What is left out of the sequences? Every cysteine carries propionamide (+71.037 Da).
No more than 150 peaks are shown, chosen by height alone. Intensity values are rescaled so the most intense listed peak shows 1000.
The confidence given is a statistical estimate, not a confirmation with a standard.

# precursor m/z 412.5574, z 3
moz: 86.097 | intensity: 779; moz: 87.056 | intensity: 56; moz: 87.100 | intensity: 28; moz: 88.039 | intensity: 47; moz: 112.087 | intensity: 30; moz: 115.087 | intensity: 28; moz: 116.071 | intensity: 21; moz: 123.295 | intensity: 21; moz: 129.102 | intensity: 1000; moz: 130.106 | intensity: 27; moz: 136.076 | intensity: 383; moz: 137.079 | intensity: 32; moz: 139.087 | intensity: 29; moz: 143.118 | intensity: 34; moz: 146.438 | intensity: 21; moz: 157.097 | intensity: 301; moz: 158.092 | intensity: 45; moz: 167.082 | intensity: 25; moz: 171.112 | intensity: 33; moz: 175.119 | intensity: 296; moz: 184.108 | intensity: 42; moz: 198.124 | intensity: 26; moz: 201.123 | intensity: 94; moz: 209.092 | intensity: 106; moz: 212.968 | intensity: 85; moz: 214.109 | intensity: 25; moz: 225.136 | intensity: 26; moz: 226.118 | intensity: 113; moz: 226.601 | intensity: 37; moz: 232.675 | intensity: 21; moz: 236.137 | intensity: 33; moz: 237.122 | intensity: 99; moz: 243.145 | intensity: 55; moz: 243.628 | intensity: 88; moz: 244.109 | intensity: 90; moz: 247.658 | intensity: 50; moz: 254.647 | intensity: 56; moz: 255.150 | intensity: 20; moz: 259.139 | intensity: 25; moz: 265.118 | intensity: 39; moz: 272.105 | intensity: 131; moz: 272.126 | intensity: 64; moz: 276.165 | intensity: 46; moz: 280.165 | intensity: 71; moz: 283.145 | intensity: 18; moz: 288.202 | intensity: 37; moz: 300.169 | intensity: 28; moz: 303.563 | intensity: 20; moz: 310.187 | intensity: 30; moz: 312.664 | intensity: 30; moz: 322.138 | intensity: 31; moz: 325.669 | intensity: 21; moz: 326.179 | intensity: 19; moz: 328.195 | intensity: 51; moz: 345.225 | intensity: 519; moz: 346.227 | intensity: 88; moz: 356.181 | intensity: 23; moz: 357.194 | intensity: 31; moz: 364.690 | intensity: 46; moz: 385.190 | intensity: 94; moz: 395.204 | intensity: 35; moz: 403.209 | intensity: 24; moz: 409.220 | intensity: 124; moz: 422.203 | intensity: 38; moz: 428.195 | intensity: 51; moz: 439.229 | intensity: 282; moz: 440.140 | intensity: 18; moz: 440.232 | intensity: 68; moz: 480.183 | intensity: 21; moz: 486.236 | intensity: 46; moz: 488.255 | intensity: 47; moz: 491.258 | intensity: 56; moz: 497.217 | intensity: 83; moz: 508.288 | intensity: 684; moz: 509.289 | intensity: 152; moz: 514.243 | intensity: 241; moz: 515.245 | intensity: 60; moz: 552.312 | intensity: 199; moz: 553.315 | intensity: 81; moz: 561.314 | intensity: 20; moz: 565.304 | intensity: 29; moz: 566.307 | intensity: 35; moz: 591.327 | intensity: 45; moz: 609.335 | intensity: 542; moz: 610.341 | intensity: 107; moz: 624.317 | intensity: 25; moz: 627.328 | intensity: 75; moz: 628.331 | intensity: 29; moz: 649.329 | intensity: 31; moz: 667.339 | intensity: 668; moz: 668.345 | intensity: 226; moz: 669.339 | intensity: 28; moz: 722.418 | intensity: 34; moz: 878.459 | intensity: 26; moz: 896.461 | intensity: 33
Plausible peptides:
1. NKPCITYGLR (0.99)
Mass error: +0.9 ppm
Bonds covered: 9 of 9
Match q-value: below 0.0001
Observed mass: 1234.650 Da
Annotated peaks:
immonium L/I: 86.097
a1: 87.056
immonium L/I M+1: 87.100
immonium R-NH3: 112.087
immonium Y: 136.076
immonium Y M+1: 137.079
int GL-CO: 143.118
y1-NH3: 158.092
int GL: 171.112
y1: 175.119
b2-H2O: 225.136
b2-NH3: 226.118
int TY-CO: 237.122
b2: 243.145
int PC-CO: 244.109
y4 2+: 254.647
y4 2+ M+1: 255.150
int TY: 265.118
int PC: 272.105
y2: 288.202
int TYG: 322.138
y3-NH3: 328.195
y3: 345.225
y3 M+1: 346.227
b6-NH3 2+: 356.181
b6 2+: 364.690
int PCI: 385.190
int PCIT: 486.236
y8-H2O 2+: 488.255
y4-NH3: 491.258
b4-NH3: 497.217
y4: 508.288
y4 M+1: 509.289
b4: 514.243
b4 M+1: 515.245
y9 2+: 561.314
y5-H2O: 591.327
y5: 609.335
y5 M+1: 610.341
b5: 627.328
b5 M+1: 628.331
y6: 722.418
y7-H2O: 878.459
y7: 896.461

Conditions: Sample organism: Bos taurus. The sample: strain: German Holstein; material: kidney cortex and medulla; medium: total mixed ration, 15% crude protein. Proteins were digested with trypsin. Source instrument: Q Exactive HF.